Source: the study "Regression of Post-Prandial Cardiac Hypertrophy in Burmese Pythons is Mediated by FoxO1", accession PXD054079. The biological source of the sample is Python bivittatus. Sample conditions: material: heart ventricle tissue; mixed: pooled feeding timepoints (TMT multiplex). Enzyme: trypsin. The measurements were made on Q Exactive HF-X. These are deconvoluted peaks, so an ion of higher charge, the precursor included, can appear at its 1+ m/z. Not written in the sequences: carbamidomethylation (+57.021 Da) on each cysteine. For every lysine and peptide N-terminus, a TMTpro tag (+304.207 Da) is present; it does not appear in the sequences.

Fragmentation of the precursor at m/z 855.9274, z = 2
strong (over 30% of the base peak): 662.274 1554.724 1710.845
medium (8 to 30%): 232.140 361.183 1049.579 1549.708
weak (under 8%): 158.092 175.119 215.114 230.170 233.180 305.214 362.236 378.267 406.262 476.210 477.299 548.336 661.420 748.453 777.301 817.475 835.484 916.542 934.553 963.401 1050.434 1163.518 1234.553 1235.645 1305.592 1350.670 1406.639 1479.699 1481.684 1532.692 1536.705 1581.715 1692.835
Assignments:
mz,ion
175.119,y(1) +R
232.140,y(2) +G
361.183,y(3) +E
476.210,y(4) +D
662.274,y(6) +GQ(deam)
777.301,y(7) +D
963.401,y(9) +SV
1050.434,y(10) +S
1163.518,y(11) +L
1234.553,y(12) +A
1305.592,y(13) +A
406.262,b(1) +T
477.299,b(2) +A
548.336,b(3) +A
661.420,b(4) +L
748.453,b(5) +S
835.484,b(6) +S
934.553,b(7) +V
1049.579,b(8) +D
1235.645,b(10) +GQ(deam)
1350.670,b(11) +D
158.092,y(1)-NH3
215.114,y(2)-NH3
817.475,b(6)-H2O
916.542,b(7)-H2O
378.267,a(1)
1710.845,parent
305.214,tag ion
Peptide call: TAALSSVDGQ(deam)DEGR
Chance of being right: 98%
Molecular formula: C63[13C]7H116N18[15N]2O29
Share of listed intensity explained: 74%
Cleavages seen: 12 of 13
Precursor neutral mass: 1709.840 Da
Stretches of unproven order: G9-Q10